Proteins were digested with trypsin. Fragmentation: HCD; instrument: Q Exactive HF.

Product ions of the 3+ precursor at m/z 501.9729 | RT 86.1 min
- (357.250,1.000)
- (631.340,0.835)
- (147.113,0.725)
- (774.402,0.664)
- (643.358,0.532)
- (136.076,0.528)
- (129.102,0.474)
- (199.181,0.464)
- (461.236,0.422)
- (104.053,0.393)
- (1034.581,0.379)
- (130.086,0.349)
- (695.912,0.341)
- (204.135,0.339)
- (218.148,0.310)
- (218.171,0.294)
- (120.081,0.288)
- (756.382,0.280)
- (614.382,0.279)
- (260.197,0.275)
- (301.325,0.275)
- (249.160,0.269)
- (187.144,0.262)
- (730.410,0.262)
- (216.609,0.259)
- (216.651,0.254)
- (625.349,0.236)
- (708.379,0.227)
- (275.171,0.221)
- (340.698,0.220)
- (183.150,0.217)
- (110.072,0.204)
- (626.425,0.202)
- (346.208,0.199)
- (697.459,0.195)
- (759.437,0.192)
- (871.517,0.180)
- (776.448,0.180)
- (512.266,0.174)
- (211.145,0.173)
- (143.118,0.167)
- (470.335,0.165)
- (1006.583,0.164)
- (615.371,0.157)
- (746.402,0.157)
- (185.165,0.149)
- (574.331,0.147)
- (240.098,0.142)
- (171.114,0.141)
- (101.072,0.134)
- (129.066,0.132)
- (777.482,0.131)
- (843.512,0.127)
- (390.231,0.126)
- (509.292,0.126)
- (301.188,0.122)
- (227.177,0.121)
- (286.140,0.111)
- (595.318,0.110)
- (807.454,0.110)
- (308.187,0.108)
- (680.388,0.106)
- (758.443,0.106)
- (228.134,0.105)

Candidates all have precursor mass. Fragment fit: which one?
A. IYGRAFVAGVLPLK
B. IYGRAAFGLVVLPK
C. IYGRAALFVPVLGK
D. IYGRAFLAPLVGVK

Answer: A

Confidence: 99%
Peak labels: 357.250 (y3), 147.113 (y1), 136.076 (Imm-Y), 129.102 (y1-H2O), 1034.581 (b10), 130.086 (y1-NH3), 695.912 (y13^2+), 120.081 (Imm-F), 614.382 (y12^2+), 260.197 (y2), 249.160 (a2), 708.379 (b6), 626.425 (y6), 697.459 (y7), 470.335 (y4), 1006.583 (a10), 574.331 (b11^2+), 807.454 (b7), 680.388 (a6), 228.134 (VAG internal)
Likely co-fragmented peptide: EMRILMVGLDAAGK, charge 3, m/z 501.94; its peaks: 204.135 (y2), 275.171 (y3), 346.208 (y4), 461.236 (y5), 631.340 (y7), 643.358 (b5), 730.410 (y8), 774.402 (b6)